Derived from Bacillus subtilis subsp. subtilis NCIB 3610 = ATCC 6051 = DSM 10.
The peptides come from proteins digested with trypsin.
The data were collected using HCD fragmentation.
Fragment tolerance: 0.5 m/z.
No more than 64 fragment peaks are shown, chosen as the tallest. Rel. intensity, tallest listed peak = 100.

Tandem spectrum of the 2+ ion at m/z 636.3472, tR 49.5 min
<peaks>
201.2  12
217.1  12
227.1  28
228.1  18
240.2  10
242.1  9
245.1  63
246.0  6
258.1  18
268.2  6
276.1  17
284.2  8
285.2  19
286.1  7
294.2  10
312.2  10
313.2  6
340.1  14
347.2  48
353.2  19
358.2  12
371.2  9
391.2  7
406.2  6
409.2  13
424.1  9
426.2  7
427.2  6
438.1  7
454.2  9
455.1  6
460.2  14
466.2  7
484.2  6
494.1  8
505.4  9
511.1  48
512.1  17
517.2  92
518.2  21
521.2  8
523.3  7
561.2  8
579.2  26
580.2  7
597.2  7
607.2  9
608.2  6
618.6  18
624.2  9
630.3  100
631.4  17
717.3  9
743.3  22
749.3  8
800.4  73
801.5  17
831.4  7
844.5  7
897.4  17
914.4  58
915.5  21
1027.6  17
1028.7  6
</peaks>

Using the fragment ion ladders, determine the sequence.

The 2+ precursor at m/z 636.3472 corresponds to a neutral mass of 1270.680 Da.

Stepping through the y ions from the C-terminus, beginning from water plus a proton (19.018):
y2 276.1: +257.1 = a mass that would fit A + W, or C(+57.02) + P, or E + K/Q, or R + T
y3 347.2: +71.1 = A
y4 460.2: +113.0 = L/I
y5 517.2: +57.0 = G
y6 630.3: +113.1 = L/I
y7 743.3: +113.0 = L/I
y8 800.4: +57.1 = G
y9 914.4: +114.0 = N
y10 1027.6: +113.2 = L/I
MH+ minus the last y ion: 244.1 = a mass that would fit D + E, or F + P, or L/I + M, or M(+15.99) + P

From the N-terminus, the b series, with one proton (1.007) as its origin:
b2 245.1: +244.1 = a mass that would fit D + E, or F + P, or L/I + M, or M(+15.99) + P
b3 358.2: +113.1 = L/I

Combined: [244.1]LNGLLGLA[257.1]. These steps give only the mass of each gap. Any L could be I.

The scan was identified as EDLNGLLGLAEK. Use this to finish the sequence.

ED accounts for the 244.1 gap (calc. 244.070).
EK accounts for the 257.1 gap (calc. 257.138).
Its calculated mass is 1270.677 Da, and the precursor gives 1270.680.

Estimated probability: 0.99
Peak labels:
276.1,y2+
347.2,y3+
460.2,y4+
517.2,y5+
630.3,y6+
743.3,y7+
800.4,y8+
914.4,y9+
1027.6,y10+
245.1,b2+
358.2,b3+
258.1,y2-H2O+
227.1,b2-H2O+
340.1,b3-H2O+
454.2,b4-H2O+
511.1,b5-H2O+
624.2,b6-H2O+
217.1,a2+
897.4,y9-NH3+ or a9+
518.2,y5+ 13C
631.4,y6+ 13C
801.5,y8+ 13C
915.5,y9+ 13C
1028.7,y10+ 13C